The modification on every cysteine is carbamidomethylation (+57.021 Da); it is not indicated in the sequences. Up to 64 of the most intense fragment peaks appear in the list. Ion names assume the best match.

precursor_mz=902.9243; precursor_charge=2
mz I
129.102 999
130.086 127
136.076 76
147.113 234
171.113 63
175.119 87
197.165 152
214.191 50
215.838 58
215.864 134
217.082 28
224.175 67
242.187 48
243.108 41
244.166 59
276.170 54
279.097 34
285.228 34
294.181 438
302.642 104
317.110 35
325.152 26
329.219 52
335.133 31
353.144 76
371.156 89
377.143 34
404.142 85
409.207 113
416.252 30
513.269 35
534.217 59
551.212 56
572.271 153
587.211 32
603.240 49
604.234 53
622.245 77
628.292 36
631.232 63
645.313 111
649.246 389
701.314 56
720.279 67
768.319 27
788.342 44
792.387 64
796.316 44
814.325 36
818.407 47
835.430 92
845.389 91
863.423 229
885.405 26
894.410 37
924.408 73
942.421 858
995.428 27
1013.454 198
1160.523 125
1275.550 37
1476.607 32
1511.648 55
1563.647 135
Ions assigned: 129.102 y1-H2O | 942.421 y8 | 294.181 y2 | 649.246 int PGSEYD | 147.113 y1 | 863.423 b8 | 1013.454 y9 | 572.271 y4 | 1563.647 y14 | 130.086 y1-NH3 | 1160.523 y10 | 409.207 y3 | 645.313 b6 | 835.430 a8 | 371.156 int PGSE | 404.142 int SSND | 136.076 immonium Y | 924.408 y8-H2O | 224.175 b2-H2O | 792.387 b7 | 534.217 int PGSEY | 701.314 y5 | 1511.648 b14 | 276.170 y2-H2O | 329.219 b3 | 214.191 a2 | 242.187 b2 | 788.342 y6 | 1275.550 y11 | 894.410 prec-NH3²⁺ | 628.292 b6-NH3 | 513.269 b5-NH3 | 317.110 int SND | 279.097 int YD | 377.143 int NDF | 416.252 b4 | 217.082 int SE
Assignment: KISSNDFAPGSEYDFK, secure
Molecular formula: C81H117N19O28
Calculated mass: 1803.8315 Da
Error: +1.4 ppm
Share of listed intensity explained: 77%
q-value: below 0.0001
Neutral mass: 1803.834 Da
Order taken from the database: K1-I2, P9-G10

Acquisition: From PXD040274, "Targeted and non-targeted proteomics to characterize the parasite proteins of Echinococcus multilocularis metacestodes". The sample was prepared from Echinococcus multilocularis. Conditions of this sample: material: metacestode vesicle tissue; method: nanoLC C18, Q Exactive, data-dependent label-free. Protease used: trypsin. The fragmentation method was HCD.